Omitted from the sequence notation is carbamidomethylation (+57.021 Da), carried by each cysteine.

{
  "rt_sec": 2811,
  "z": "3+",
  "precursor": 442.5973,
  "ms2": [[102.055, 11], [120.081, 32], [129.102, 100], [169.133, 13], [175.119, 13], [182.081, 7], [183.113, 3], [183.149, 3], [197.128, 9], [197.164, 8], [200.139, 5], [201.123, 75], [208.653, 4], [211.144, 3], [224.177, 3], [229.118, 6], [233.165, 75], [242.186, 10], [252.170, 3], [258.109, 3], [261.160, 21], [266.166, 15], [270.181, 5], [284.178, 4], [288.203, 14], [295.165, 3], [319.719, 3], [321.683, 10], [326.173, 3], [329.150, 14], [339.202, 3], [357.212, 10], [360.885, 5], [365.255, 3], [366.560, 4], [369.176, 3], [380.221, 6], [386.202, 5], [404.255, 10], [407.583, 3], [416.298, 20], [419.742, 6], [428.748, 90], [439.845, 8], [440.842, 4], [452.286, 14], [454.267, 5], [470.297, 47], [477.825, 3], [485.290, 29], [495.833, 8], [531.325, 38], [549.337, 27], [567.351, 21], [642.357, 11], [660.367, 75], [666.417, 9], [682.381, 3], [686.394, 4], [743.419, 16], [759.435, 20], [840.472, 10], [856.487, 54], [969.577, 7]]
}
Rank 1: DLKLPVEDKIR (99%)
Molecular formula: C59H104N16O18
Explained intensity: 66%
Organism: Homo sapiens
Precursor neutral mass: 1324.770 Da
Annotation:
102.055,imm(E)
169.133,internal PV-CO
175.119,y1
183.149,internal LP-CO
197.128,internal PV
200.139,y3-NH3^2
201.123,a2
208.653,y3^2
211.144,internal LP
229.118,b2
242.186,internal LK
266.166,y4^2
284.178,b5^2
288.203,y2
321.683,y5-H2O^2
326.173,internal PVE
339.202,b3-H2O
357.212,b3
366.560,y9^3
380.221,y6^2
404.255,y10^3
416.298,y3
419.742,y7-H2O^2
428.748,y7^2
452.286,b4-H2O
470.297,b4
485.290,y8^2
531.325,y4
549.337,y9^2
567.351,b5
642.357,y5-H2O
660.367,y5
666.417,b6
682.381,internal PVEDKI
759.435,y6
856.487,y7
969.577,y8

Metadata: The sample is from Homo sapiens. Peptides were fragmented with HCD.